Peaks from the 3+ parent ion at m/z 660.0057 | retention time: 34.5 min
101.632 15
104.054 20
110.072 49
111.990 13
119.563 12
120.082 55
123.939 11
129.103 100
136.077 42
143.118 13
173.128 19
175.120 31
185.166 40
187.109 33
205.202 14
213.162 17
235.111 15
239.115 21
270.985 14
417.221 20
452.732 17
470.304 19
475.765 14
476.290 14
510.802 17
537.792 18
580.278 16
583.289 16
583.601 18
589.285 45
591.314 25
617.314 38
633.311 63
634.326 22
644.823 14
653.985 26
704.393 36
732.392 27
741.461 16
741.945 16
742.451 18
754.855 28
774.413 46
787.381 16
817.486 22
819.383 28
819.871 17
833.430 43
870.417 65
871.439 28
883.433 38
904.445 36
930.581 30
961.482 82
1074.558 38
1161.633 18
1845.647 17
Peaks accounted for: 104.054 [Imm-M]; 110.072 [Imm-H]; 136.077 [Imm-Y]; 175.120 [y1]; 185.166 [a2]; 213.162 [b2]; 417.221 [y7++]; 452.732 [y8++]; 470.304 [b4]; 537.792 [y10++]; 589.285 [y16+++]; 633.311 [y5]; 653.985 [precursor-H2O+++]; 732.392 [y6]; 754.855 [y14++]; 819.383 [y15++]; 833.430 [y7]; 883.433 [y16++]; 904.445 [b8]; 961.482 [y9]; 1074.558 [y10]
Call: VLKEMCEALGATVGHYTR (very strong)
Elemental formula: C85H140N24O26S2; Calculated monoisotopic mass: 1976.9812 Da; Bond coverage: 10 of 17; Precursor neutral mass: 1976.995 Da; Order not fixed by the main ion series: V1-L2, M5-A8, G14-T17

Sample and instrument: Taxonomy: Desulfofundulus sp. TPOSR. Sample conditions: strain: TPOSR (DSM 110707); genome: GCF_011393055.1; material: cells; treatment: lactate (20 mM) as electron donor; time: mid-exponential phase. The proteins underwent trypsin digestion. Fragmentation: HCD; instrument: Orbitrap Exploris 480.